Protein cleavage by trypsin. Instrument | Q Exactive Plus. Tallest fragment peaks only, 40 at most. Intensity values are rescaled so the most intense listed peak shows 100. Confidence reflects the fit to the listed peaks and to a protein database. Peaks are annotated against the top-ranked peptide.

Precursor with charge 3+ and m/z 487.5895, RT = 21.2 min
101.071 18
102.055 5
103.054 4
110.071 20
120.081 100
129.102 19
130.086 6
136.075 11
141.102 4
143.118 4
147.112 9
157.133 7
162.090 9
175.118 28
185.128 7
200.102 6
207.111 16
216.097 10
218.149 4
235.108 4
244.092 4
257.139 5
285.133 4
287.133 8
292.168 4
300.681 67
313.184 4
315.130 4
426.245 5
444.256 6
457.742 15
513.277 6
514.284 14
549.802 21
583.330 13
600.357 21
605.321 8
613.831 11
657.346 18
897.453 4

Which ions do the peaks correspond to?
- y1 +R, 175.118
- y5, 600.357
- y5++, 300.681
- y8++ +AQD, 457.742
- y9++ +L, 514.284
- y10++ +A, 549.802
- y11++ +Q, 613.831
- y12++ +S, 657.346
- b2 +FS, 235.108
- y5-NH3, 583.330
- y5-NH3++, 292.168
- y8-NH3, 897.453
- y11-NH3++, 605.321
- a2, 207.111
- AL-CO internal, 157.133
- AL internal, 185.128
- QA internal, 200.102
- SQ internal, 216.097
- QD internal, 244.092
- SQA internal, 287.133
- QAL internal, 313.184
- AQD internal, 315.130
- PATR internal, 426.245
- imm. Q, 101.071
- imm. F, 120.081

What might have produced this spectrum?
1. FSQALAQDPATRR (99%)

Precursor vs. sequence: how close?
With a calculated m/z of 487.5917, the error comes to -4.4 ppm.

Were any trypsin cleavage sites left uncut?
Uncut after R12; total 1.